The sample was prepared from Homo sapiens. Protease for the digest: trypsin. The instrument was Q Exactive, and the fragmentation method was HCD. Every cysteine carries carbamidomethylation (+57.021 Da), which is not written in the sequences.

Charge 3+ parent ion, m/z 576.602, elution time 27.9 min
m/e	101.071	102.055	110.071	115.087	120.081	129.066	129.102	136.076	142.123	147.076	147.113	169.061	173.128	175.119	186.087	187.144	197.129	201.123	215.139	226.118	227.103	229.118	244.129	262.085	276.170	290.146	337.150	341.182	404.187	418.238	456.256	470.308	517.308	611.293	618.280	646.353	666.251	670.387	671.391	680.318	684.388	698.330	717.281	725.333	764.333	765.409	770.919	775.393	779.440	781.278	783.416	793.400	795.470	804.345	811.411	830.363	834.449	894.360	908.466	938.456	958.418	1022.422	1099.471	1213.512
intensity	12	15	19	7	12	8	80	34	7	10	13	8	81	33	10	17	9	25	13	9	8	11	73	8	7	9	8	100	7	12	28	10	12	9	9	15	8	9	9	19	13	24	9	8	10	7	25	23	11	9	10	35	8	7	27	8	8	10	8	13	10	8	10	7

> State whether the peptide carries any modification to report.
Yes, the peptide has oxidation on M10.

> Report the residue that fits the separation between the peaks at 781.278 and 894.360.
The residue mass of leucine or isoleucine (L/I) is 113.084, which matches the gap of 113.082.

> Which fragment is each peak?
101.071 imm Q; 102.055 imm E; 120.081 imm F; 173.128 a2; 175.119 y1; 201.123 b2; 290.146 y2; 404.187 y3; 666.251 y5; 717.281 y6-CH4SO; 781.278 y6; 830.363 y7-CH4SO; 894.360 y7; 958.418 y8-CH4SO; 1022.422 y8

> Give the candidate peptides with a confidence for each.
SIETFKQIDM[Oxidation]DNDR
How sure: 0.99

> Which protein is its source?
Peptidyl-prolyl cis-trans isomerase FKBP7 (FKBP7, Q9Y680), residues 150 to 163.

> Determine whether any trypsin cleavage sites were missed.
Missed sites: 1, after K6.